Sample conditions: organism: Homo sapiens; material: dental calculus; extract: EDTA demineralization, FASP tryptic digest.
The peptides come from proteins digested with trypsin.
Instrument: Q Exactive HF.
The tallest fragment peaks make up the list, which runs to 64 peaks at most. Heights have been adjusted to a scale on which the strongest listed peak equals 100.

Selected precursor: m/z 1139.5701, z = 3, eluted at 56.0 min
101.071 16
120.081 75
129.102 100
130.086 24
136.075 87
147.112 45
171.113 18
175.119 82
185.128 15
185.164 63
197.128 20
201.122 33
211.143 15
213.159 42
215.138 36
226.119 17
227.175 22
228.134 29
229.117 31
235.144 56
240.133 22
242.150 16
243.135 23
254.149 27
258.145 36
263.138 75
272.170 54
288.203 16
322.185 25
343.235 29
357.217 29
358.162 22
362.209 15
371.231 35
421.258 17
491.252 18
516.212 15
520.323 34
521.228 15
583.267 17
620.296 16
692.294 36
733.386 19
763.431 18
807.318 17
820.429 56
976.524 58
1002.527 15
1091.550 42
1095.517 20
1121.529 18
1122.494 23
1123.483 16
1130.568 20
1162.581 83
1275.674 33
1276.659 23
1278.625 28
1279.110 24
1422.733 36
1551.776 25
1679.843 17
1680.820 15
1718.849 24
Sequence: VYVEELKPTPEGNLEILLQ(deam)KWEN(deam)GEC(cam)AQK
Est. probability: 70%
Other contenders: VYVEELKPTPEGN(deam)LEILLQKWEN(deam)GEC(cam)AQK (prob. 5%)
Identified fragments for the leading candidate: 101.071 -> Q immonium | 129.102 -> y1-H2O | 130.086 -> y1-NH3 | 136.075 -> Y immonium | 147.112 -> y1 | 235.144 -> a2 | 258.145 -> y2-NH3 | 263.138 -> b2 | 358.162 -> internal VEE | 362.209 -> b3 | 371.231 -> internal ELK | 491.252 -> b4 | 521.228 -> internal YVEE | 620.296 -> b5 | 692.294 -> y6 | 733.386 -> b6 | 807.318 -> y7 | 1278.625 -> y22++ | 1551.776 -> b14-H2O | 1680.820 -> b15-H2O | 1718.849 -> y14